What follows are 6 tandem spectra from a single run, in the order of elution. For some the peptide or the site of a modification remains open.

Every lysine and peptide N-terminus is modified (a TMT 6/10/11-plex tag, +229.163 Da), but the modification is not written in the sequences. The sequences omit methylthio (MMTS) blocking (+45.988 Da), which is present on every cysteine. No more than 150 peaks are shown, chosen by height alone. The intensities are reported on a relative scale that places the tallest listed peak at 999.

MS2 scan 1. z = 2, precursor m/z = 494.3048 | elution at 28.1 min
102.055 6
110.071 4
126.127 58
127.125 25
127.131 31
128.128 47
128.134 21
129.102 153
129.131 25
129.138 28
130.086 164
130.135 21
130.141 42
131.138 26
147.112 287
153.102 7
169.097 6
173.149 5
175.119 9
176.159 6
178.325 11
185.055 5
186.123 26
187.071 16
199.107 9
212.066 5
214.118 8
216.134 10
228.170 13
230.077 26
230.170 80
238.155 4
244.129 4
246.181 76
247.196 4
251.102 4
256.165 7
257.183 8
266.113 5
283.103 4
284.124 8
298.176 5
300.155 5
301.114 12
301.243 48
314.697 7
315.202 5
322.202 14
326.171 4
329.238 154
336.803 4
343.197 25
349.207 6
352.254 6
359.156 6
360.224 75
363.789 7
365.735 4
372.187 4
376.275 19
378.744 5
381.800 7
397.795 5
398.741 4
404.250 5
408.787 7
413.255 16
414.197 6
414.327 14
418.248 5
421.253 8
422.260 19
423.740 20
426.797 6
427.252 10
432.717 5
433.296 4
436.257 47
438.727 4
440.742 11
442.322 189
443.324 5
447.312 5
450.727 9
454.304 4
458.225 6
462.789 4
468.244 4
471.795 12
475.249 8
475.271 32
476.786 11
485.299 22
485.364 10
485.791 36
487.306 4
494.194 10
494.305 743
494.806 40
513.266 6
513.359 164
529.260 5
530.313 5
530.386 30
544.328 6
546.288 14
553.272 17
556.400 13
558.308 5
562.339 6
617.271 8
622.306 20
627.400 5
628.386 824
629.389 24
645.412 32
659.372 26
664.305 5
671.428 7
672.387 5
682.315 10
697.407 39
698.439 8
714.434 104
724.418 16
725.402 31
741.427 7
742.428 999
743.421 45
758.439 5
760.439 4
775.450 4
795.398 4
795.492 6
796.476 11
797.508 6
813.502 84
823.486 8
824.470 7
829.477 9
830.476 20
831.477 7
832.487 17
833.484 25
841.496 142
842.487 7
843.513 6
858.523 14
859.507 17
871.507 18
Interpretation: VLAAASGGI
Conf.: speculative
Other candidates: none
Precursor neutral mass: 986.595 Da
Explained peaks:
* 494.305 = precursor 2+
* 442.322 = b2
* 513.359 = b3
* 329.238 = b1
* 230.170 = whole tag
* 126.127 = tag reporter
* 301.243 = a1
* 128.128 = tag reporter
* 130.141 = tag reporter
* 494.806 = precursor 2+ M+1
* 485.791 = precursor-NH3 2+
* 127.131 = tag reporter
* 129.138 = tag reporter
* 659.372 = y8
* 131.138 = tag reporter
* 129.131 = tag reporter
* 127.125 = tag reporter
* 485.299 = precursor-H2O 2+
* 130.135 = tag reporter
* 128.134 = tag reporter
* 414.327 = a2
* 546.288 = y7
* 485.364 = a3
* 475.249 = y6
* 443.324 = b2 M+1

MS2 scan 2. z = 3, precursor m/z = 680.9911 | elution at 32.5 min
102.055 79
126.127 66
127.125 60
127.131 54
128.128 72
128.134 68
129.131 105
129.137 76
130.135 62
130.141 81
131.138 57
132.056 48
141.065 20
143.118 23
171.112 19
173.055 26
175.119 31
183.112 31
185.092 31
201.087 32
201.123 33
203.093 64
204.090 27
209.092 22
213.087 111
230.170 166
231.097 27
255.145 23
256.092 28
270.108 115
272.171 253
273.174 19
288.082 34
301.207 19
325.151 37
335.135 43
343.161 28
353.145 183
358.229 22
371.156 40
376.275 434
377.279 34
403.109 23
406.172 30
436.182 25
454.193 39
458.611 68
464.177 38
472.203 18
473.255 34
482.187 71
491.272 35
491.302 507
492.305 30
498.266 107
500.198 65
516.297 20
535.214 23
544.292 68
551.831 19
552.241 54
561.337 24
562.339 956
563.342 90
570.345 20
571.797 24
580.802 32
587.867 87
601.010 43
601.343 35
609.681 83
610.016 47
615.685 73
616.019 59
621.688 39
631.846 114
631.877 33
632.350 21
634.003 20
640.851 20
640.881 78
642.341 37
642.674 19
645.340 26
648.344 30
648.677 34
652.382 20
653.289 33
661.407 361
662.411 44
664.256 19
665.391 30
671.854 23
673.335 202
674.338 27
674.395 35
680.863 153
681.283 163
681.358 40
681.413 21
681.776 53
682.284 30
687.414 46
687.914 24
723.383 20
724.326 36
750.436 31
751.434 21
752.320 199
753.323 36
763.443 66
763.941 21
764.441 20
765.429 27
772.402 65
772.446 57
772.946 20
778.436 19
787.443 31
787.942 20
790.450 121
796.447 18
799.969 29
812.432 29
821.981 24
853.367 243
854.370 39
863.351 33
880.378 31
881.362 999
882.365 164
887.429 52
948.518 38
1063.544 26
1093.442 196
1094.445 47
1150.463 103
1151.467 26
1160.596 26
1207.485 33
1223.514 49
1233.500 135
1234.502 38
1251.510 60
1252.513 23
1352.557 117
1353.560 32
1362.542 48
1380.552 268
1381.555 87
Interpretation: unknown
Precursor neutral mass: 2039.951 Da

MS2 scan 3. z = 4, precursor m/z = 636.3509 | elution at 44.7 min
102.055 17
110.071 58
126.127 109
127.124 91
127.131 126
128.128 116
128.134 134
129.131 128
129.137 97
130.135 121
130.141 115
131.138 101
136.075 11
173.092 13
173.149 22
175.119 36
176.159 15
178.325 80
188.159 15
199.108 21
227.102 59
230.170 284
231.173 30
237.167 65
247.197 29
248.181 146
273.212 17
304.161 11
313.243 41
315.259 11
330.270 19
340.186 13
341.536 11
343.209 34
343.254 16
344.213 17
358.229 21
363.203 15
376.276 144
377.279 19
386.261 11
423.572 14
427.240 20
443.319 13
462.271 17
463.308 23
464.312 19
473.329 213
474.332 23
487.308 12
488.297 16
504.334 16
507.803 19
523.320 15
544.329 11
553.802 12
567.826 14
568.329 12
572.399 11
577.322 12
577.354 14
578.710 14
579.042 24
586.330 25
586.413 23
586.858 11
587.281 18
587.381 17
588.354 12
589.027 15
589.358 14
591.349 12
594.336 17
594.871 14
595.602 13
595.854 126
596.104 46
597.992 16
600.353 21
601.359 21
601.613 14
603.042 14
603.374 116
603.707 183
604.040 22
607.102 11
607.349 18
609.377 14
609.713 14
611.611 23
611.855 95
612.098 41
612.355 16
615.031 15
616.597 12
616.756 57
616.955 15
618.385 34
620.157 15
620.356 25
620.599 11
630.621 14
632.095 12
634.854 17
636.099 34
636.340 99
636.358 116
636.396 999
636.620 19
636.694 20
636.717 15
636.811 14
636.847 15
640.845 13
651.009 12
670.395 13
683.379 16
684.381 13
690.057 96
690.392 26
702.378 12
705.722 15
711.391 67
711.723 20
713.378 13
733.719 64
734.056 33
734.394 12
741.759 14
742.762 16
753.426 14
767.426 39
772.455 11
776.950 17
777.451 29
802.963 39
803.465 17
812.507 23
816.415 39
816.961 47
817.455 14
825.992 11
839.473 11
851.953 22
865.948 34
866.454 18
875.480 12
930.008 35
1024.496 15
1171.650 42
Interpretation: no peptide assigned
Precursor neutral mass: 2541.374 Da

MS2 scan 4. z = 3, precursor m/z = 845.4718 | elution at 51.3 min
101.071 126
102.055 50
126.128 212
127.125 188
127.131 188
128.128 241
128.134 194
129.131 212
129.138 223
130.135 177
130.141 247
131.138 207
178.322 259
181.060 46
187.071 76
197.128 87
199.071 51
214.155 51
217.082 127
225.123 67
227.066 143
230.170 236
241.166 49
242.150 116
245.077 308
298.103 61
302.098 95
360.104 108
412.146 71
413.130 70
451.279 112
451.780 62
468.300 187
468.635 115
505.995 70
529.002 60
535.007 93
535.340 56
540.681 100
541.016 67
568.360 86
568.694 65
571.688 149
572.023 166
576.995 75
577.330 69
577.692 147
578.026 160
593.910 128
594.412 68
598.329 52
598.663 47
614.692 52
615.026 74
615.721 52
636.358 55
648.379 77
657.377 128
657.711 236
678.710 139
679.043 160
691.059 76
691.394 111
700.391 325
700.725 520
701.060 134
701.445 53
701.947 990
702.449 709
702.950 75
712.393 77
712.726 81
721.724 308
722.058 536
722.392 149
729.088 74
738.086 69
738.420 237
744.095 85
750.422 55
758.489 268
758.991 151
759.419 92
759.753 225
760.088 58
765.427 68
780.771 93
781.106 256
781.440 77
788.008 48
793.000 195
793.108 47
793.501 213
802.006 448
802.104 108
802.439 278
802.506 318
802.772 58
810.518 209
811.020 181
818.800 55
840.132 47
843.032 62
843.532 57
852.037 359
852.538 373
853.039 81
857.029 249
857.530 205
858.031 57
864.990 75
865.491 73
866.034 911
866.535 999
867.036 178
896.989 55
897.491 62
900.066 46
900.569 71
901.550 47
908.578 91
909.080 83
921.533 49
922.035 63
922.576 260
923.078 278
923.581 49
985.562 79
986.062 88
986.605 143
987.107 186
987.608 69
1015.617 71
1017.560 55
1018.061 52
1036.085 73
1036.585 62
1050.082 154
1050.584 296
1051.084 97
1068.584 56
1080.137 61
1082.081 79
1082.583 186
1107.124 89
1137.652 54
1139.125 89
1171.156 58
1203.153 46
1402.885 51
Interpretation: none found
Precursor neutral mass: 2533.394 Da

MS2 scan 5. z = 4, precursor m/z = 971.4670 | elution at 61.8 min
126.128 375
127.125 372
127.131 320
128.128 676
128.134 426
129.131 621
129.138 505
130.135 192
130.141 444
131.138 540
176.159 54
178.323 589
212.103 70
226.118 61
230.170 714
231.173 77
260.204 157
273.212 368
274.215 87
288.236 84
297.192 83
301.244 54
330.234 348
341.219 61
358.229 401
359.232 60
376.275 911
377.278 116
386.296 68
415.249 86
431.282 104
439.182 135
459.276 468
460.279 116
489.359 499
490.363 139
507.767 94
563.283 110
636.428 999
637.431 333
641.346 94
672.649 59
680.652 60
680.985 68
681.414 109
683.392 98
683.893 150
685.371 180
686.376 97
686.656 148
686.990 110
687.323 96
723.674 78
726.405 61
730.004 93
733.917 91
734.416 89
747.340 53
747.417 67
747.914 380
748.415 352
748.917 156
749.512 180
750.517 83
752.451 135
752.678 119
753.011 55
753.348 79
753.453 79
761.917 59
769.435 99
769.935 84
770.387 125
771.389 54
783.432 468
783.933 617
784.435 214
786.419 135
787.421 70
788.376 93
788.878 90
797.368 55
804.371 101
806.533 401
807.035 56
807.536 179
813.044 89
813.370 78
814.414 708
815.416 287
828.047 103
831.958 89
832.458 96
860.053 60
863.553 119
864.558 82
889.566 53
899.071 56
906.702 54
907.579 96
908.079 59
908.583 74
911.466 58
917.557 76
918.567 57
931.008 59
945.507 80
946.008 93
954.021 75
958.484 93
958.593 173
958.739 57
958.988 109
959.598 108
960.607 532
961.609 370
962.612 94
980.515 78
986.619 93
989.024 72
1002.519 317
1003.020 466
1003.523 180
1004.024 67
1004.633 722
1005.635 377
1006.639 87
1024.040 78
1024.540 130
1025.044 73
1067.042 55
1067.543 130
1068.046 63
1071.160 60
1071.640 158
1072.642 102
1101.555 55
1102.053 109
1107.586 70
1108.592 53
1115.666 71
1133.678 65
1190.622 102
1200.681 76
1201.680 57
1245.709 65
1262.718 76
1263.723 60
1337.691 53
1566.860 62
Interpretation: unassigned
Precursor neutral mass: 3881.839 Da

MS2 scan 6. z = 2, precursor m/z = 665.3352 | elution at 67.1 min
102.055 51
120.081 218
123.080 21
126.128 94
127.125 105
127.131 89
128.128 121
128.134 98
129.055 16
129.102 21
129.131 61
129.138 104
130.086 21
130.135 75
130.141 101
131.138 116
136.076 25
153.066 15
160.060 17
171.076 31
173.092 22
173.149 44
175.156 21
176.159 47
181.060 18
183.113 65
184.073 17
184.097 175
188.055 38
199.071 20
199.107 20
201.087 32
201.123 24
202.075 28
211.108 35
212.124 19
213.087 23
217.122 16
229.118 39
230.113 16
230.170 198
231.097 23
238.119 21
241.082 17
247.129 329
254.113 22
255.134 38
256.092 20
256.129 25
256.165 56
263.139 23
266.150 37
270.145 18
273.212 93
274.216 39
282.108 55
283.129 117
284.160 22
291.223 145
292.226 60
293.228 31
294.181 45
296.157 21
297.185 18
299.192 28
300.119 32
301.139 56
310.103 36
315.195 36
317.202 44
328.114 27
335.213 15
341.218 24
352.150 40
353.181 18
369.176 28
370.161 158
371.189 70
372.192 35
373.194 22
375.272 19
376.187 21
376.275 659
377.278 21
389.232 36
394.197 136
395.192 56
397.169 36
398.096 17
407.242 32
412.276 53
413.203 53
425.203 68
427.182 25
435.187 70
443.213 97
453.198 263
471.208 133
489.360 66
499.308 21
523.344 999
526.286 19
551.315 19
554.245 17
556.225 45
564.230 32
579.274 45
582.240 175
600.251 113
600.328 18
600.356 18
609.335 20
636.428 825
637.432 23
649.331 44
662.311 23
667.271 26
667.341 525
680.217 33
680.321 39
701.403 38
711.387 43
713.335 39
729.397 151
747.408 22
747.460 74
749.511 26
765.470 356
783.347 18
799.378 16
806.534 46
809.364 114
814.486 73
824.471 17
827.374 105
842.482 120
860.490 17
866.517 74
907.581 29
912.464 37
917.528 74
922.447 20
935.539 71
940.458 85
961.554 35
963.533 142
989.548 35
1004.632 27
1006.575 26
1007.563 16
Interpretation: no confident match
Precursor neutral mass: 1328.656 Da

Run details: Material from Mus musculus was analysed. The sample: strain: C57BL/6J; material: quadriceps muscle; extract: TiO2 phosphopeptide enrichment (acetyl-lysine flow-through); sex: female; mixed groups: young, aged, aged + Corylin, pooled reference. Protease for the digest: trypsin. Measured on Orbitrap Fusion Lumos.